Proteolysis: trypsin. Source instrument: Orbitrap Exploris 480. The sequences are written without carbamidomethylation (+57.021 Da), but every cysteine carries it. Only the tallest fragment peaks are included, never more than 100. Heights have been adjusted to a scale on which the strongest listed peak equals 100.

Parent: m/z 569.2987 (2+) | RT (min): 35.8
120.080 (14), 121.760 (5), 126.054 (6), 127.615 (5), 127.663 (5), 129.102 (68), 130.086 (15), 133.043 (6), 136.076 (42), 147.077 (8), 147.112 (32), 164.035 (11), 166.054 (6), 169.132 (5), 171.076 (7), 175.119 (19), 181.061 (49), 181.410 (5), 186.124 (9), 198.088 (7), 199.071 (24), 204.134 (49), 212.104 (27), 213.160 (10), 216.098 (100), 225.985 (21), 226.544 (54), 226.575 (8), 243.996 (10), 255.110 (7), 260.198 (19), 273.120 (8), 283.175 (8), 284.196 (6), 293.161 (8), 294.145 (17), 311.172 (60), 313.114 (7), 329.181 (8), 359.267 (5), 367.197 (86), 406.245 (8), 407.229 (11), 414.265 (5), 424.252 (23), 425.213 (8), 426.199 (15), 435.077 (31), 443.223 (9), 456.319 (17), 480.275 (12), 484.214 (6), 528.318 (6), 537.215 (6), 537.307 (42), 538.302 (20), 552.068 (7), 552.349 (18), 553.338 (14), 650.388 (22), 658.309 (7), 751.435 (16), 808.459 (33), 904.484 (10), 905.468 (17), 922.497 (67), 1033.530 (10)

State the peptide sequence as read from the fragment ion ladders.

The precursor sits at m/z 569.2987 with charge 2+, so the neutral mass is 1136.583 Da.

Beginning at water plus a proton (19.018), read the y ions from the C-terminus:
y1 147.112: +128.094 = K
y2 204.134: +57.022 = G
y3 367.197: +163.063 = Y
y4 480.275: +113.078 = L/I
y5 537.307: +57.032 = G
y6 650.388: +113.081 = L/I
y7 751.435: +101.047 = T
y8 808.459: +57.024 = G
y9 922.497: +114.038 = N
Taking the last y ion from MH+ leaves 215.09 = a gap that could be N + T, or Q + S

b series, read from the N-terminus, beginning at a proton (1.007):
b2 216.098: +215.091 = a gap that could be N + T, or Q + S
b? 658.309: +442.211 = an unassigned stretch

Together the steps give <gap 215.091>NGTLGLYGK, with each open stretch written as its mass. Each L may be isoleucine.

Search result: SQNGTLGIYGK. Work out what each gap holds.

215.091 Da is SQ, whose residues add up to 215.091.
Whole peptide: calculated 1136.583 Da, measured 1136.583.

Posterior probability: 99%
Matched peaks:
129.10 y1-H2O
130.09 y1-NH3
136.08 Y immonium
147.11 y1
186.12 y2-H2O
198.09 b2-H2O
199.07 b2-NH3
204.13 y2
216.10 b2
255.11 int NGT-H2O
273.12 int NGT
284.20 int LGI
313.11 b3-NH3
329.18 int GTLG
367.20 y3
480.28 y4
537.31 y5
650.39 y6
658.31 b7
751.44 y7
808.46 y8
904.48 y9-H2O
905.47 y9-NH3
922.50 y9
1033.53 y10-NH3